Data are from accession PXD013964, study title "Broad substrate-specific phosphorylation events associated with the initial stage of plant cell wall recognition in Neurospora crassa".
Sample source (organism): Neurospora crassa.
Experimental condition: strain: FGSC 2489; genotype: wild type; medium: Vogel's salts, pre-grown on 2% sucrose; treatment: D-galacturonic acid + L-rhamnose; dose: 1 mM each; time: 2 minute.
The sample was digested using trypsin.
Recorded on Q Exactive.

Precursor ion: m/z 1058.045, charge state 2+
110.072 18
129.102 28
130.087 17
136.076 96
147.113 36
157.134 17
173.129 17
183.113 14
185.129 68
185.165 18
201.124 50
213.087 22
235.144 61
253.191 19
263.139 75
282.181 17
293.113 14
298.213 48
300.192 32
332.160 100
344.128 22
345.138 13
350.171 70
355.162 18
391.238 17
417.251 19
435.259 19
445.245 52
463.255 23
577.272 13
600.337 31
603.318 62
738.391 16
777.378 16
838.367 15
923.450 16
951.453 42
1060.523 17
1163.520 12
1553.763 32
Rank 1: YVSLVPTSAHTGEGIPDMLK (prob. 0.90)
PTMs: none | Formula: C94H151N23O30S | Calculated monoisotopic mass: 2114.0718 Da | Intensity explained: 70% | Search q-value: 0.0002 | Source protein: Eukaryotic translation initiation factor 5B (NCU05270, Q7S829) | Protein positions: 695-714 | Species: Neurospora crassa | Observed mass: 2114.075 Da
Fragment assignments:
110.072 18 imm(H)
129.102 28 y1-H2O
130.087 17 y1-NH3
136.076 96 imm(Y)
147.113 36 y1
157.134 17 unassigned
173.129 17 internal-SL-CO
183.113 14 internal-SL-H2O
185.129 68 unassigned
185.165 18 unassigned
201.124 50 internal-SL
213.087 22 internal-PD
235.144 61 a2
253.191 19 unassigned
263.139 75 b2
282.181 17 internal-VSL-H2O
293.113 14 unassigned
298.213 48 unassigned
300.192 32 internal-VSL
332.160 100 b3-H2O
344.128 22 internal-PDM
345.138 13 internal-TGEG
350.171 70 b3
355.162 18 unassigned
391.238 17 y3
417.251 19 unassigned
435.259 19 a4
445.245 52 b4-H2O
463.255 23 b4
577.272 13 unassigned
600.337 31 unassigned
603.318 62 y5
738.391 16 unassigned
777.378 16 y15 2+
838.367 15 unassigned
923.450 16 unassigned
951.453 42 unassigned
1060.523 17 unassigned
1163.520 12 unassigned
1553.763 32 y15